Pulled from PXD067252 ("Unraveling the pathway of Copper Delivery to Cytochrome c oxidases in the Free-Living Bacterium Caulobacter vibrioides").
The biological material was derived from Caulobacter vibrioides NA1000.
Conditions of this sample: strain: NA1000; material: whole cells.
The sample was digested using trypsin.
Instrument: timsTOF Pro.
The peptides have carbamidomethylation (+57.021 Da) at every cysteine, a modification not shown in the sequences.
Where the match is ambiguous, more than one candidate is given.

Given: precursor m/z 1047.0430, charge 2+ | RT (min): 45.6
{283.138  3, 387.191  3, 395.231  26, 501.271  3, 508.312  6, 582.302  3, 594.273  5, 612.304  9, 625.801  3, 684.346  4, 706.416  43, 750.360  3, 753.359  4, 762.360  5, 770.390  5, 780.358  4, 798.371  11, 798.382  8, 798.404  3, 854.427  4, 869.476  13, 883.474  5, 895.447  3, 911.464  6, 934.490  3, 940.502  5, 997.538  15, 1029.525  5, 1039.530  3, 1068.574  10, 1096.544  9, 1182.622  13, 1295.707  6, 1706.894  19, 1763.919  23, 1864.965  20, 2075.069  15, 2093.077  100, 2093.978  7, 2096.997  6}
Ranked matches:
1. DLTGPQWLNAGAYPTITFK, 99%
Calculated mass: 2092.0629 Da
Cleavages seen: 12 of 18
Protein's organism: Caulobacter vibrioides
Order not fixed by the main ion series: D1-L2, P5-Q6, G11-A12, P14-T15, T17-K19
Peaks accounted for:
{283.138  3 = ?, 387.191  3 = b4, 395.231  26 = y3, 501.271  3 = ?, 508.312  6 = y4, 582.302  3 = ?, 594.273  5 = ?, 612.304  9 = b6, 625.801  3 = ?, 684.346  4 = ?, 706.416  43 = y6, 750.360  3 = ?, 753.359  4 = ?, 762.360  5 = ?, 770.390  5 = a7, 780.358  4 = ?, 798.371  11 = ?, 798.382  8 = b7, 798.404  3 = ?, 854.427  4 = ?, 869.476  13 = y7, 883.474  5 = a8, 895.447  3 = ?, 911.464  6 = b8, 934.490  3 = ?, 940.502  5 = ?, 997.538  15 = y9, 1029.525  5 = ?, 1039.530  3 = ?, 1068.574  10 = y10, 1096.544  9 = b10, 1182.622  13 = y11, 1295.707  6 = y12, 1706.894  19 = y15, 1763.919  23 = y16, 1864.965  20 = y17, 2075.069  15 = ?, 2093.077  100 = precursor, 2093.978  7 = ?, 2096.997  6 = ?}